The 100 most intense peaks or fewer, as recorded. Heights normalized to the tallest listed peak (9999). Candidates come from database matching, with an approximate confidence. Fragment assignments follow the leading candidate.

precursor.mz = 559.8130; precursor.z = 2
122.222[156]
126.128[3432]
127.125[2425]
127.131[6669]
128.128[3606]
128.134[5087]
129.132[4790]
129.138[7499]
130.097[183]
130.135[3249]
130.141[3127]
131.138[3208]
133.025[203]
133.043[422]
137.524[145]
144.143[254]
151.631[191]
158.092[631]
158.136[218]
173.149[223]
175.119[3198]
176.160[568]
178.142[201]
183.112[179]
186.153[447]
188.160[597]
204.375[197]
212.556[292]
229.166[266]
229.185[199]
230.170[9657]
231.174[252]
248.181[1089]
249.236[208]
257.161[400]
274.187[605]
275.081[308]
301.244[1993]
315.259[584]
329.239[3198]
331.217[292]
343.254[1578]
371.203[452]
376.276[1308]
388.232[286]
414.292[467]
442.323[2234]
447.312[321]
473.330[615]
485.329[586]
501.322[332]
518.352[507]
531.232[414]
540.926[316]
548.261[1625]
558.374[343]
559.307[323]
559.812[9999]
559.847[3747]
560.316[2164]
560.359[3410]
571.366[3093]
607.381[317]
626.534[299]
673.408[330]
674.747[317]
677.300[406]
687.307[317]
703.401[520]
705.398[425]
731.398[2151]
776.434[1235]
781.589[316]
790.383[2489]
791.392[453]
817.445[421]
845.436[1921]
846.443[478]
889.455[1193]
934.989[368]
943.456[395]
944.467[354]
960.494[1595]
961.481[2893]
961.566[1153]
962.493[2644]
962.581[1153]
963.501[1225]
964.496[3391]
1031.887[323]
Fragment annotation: 175.119 y1 +R, 274.187 y2 +V, 388.232 y3 +N, 548.261 y4 +C(+57.02), 677.300 y5 +E, 790.383 y6 +I, 329.239 b1 +(+229.16)-V, 442.323 b2 +I, 571.366 b3 +E, 731.398 b4 +C(+57.02), 845.436 b5 +N, 158.092 y1-NH3, 257.161 y2-NH3, 371.203 y3-NH3, 531.232 y4-NH3, 301.244 a1, 703.401 a4, 817.445 a5, 559.812 prec^2, 133.043 imm C(cam), 230.170 intact tag, 126.128 reporter, 127.125 reporter, 127.131 reporter, 128.128 reporter, 128.134 reporter, 129.132 reporter, 129.138 reporter, 130.135 reporter, 130.141 reporter, 131.138 reporter, 231.174 intact tag isotope, 560.316 prec^2 isotope, 791.392 y6 isotope, 846.443 b5 isotope
Peptide matches: {"(+229.16)-VIEC(+57.02)NVR": 0.99}
Modifications: a TMT 6/10/11-plex tag on the N-terminus and carbamidomethylation on C4
Molecular formula: C44[13C]4H84N13[15N]O14S
Precursor error: -0.2 ppm
Share of listed intensity explained: 69%
Bond coverage: 6 of 6
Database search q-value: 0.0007
Protein match: Multifunctional protein CAD (CAD, P27708)
Protein positions: 1212-1218
Taxon: Homo sapiens
Precursor neutral mass: 1117.611 Da

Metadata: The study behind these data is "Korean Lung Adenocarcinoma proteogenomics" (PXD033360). Sample: Homo sapiens. Experimental condition: material: lung tissue; clinical group: never-smoker lung adenocarcinoma without EGFR or ALK alteration; extract: tryptic peptides, high-pH reversed-phase fraction, global proteome; fraction: 12. enzyme=trypsin. Peptides were fragmented with HCD and the spectra were recorded on Q Exactive.